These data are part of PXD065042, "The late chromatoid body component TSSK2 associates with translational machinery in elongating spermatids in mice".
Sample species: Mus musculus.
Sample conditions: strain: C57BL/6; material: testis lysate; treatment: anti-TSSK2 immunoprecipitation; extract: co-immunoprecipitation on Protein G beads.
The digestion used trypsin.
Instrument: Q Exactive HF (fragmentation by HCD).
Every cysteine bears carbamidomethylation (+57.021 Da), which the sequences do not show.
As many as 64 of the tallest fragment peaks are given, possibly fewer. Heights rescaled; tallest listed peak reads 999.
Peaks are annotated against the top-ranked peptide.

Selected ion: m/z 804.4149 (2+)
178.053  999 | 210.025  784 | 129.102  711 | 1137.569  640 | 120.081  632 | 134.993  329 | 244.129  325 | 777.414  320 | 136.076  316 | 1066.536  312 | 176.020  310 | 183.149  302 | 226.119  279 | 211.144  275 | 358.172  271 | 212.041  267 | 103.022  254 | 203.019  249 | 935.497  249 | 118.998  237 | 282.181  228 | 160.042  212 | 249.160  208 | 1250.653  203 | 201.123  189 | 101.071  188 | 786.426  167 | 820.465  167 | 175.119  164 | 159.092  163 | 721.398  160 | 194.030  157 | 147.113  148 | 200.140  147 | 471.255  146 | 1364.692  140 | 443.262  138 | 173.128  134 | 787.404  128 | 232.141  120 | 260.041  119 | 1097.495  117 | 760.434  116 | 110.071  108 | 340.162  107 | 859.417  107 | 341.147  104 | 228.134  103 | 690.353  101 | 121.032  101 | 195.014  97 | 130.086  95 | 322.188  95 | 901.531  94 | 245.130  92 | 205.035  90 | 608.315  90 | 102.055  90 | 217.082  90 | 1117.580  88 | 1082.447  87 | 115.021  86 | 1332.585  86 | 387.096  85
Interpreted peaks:
y1 +R 175.119
y2 +G 232.141
y5 +NYV 608.315
y6 +L 721.398
y7 +V 820.465
y8 +D 935.497
y9 +M 1066.536
y10 +A 1137.569
y11 +I 1250.653
y12 +N 1364.692
b2 +DK 244.129
b3 +N 358.172
b4 +I 471.255
b2-H2O 226.119
b3-H2O 340.162
b3-NH3 341.147
a4 443.262
Y immonium 136.076
Leading candidate: DKNIAMDVLNYVGR - firm, 99%
Modifications: none; Elemental formula: C69H114N20O22S; Explained intensity: 29%; Bonds covered: 10 of 13; Species: Mus musculus; Neutral mass: 1606.815 Da; Stretches of unproven order: D1-K2, N10-V12